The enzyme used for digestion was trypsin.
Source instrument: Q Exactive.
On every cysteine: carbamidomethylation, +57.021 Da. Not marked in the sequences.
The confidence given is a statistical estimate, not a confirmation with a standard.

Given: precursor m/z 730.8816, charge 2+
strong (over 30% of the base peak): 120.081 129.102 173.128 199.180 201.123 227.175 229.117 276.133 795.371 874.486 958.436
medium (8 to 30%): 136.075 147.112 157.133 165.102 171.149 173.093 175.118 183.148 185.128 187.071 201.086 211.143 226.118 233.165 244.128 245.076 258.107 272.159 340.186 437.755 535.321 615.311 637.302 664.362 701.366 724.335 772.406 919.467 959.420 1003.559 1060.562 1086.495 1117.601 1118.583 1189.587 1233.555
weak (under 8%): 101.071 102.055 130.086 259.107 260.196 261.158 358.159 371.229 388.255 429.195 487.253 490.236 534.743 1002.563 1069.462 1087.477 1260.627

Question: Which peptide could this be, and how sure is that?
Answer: SLAEGEPLEFQIK - 99%

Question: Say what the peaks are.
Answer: y1 (147.112), y2 (260.196), y3 (388.255), y4 (535.321), y5 (664.362), y7²⁺ (437.755), y9 (1060.562), y11 (1260.627), b2 (201.123), b3 (272.159), y1-H2O (129.102), y1-NH3 (130.086), y3-NH3 (371.229), a2 (173.128), int AEG (258.107), int EPL (340.186), int PLEF (487.253), int PLEFQ (615.311), immonium Q (101.071), immonium E (102.055), immonium F (120.081)

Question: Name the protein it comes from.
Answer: CSD domain-containing protein (PANT1444_LOCUS17702, A0A7S0HXI1), residues 79 to 91.

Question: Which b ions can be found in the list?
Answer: b2 and b3.

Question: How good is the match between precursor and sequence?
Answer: Theory gives m/z 730.8852; the error is then -4.9 ppm.

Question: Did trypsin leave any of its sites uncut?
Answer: No, none.